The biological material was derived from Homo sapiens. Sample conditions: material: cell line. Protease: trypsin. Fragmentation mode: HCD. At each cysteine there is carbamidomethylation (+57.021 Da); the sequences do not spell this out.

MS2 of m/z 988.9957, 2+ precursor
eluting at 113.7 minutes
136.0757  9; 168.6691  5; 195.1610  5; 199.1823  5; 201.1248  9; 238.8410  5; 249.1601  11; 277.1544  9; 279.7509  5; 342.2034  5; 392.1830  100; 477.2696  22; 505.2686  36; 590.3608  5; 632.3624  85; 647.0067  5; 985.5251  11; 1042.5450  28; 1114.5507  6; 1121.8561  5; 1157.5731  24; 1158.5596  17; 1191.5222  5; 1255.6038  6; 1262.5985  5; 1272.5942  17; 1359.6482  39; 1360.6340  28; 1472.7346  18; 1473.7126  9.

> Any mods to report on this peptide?
Yes, it has deamidation on N8.

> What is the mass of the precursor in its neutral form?
1975.977 Da, the result of (m/z minus 1.00728) times 2.

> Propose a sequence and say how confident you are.
1) IYDILSDN(+0.98)GPQQPSTTVK [almost certain, 99%]

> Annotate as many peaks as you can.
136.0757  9 imm. Y; 168.6691  5 none; 195.1610  5 none; 199.1823  5 none; 201.1248  9 LS internal; 238.8410  5 none; 249.1601  11 a2; 277.1544  9 b2; 279.7509  5 none; 342.2034  5 DIL internal; 392.1830  100 b3; 477.2696  22 a4; 505.2686  36 b4; 590.3608  5 none; 632.3624  85 y6; 647.0067  5 none; 985.5251  11 y9; 1042.5450  28 y10; 1114.5507  6 none; 1121.8561  5 none; 1157.5731  24 y11; 1158.5596  17 none; 1191.5222  5 none; 1255.6038  6 y12-NH3; 1262.5985  5 none; 1272.5942  17 y12; 1359.6482  39 y13; 1360.6340  28 none; 1472.7346  18 y14; 1473.7126  9 none.

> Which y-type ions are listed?
y6, y9, y10, y11, y12, y13 and y14.

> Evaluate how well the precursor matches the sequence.
The calculated value is m/z 988.9942, and the resulting error is +1.5 ppm.